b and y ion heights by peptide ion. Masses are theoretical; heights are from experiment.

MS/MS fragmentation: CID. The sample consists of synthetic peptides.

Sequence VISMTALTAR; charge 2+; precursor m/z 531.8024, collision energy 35
213.160 245 b2
300.192 75 b3
347.204 189 y3
425.726 38 y8++
431.232 57 b4
460.288 245 y4
482.268 75 y9++
603.317 113 b6
632.373 226 y6
716.401 113 b7
763.413 94 y7
850.445 999 y8

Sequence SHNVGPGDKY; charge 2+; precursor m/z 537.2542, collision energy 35
182.081 100 y1
225.098 599 b2
296.646 40 b6++
310.176 140 y2
339.141 260 b3
382.670 10 b8++
425.203 50 y3
438.210 549 b4
446.717 220 b9++
482.225 50 y4
493.738 290 y9++
495.231 270 b5
579.277 200 y5
592.284 330 b6
636.299 679 y6
649.305 100 b7
735.367 340 y7
764.332 470 b8
849.410 999 y8
892.427 100 b9

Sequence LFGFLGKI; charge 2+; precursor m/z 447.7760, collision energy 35
132.102 20 y1
260.197 30 y2
261.160 370 b2
317.218 170 y3
318.181 60 b3
382.229 100 b7++
391.234 80 y7++
430.302 569 y4
465.250 150 b4
577.371 70 y5
578.334 110 b5
634.392 999 y6
635.355 450 b6
763.450 130 b7
781.461 120 y7

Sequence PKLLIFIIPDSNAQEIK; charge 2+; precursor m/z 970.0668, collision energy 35
339.239 20 b3
452.323 70 b4
565.407 170 b5
712.476 200 b6
789.410 110 y7
825.560 440 b7
840.472 50 b15++
857.493 20 y15++
897.014 30 b16++
904.437 30 y8
921.540 20 y16++
938.644 819 b8
1001.490 999 y9
1114.574 440 y10
1150.723 60 b10
1227.658 240 y11
1374.726 400 y12
1422.836 10 b13
1487.810 110 y13
1550.894 10 b14
1600.895 30 y14
1679.937 10 b15
1713.979 30 y15

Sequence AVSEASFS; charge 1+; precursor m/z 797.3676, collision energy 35
387.187 216 b4
411.187 50 y4
458.225 216 b5
540.230 83 y5
545.257 316 b6
627.262 216 y6
692.325 999 b7

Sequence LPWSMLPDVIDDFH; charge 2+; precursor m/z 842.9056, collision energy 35
303.145 80 y2
397.223 30 b3
418.172 50 y3
484.255 50 b4
533.199 220 y4
535.761 10 y9++
615.296 160 b5
646.283 90 y5
728.380 430 b6
737.837 70 y12++
745.352 160 y6
786.364 200 y13++
825.433 140 b7
860.378 20 y7
940.460 100 b8
957.431 999 y8
1039.528 60 b9
1070.515 270 y9
1152.612 140 b10
1201.556 80 y10
1267.639 70 b11
1288.588 90 y11
1382.666 110 b12
1474.667 50 y12
1529.734 60 b13

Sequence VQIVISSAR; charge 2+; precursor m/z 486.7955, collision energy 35
228.134 509 b2
246.156 20 y2
333.188 90 y3
341.218 290 b3
373.232 20 y7++
420.220 220 y4
437.261 60 y8++
440.287 180 b4
533.304 310 y5
553.371 130 b5
632.373 539 y6
640.403 40 b6
727.435 10 b7
745.457 999 y7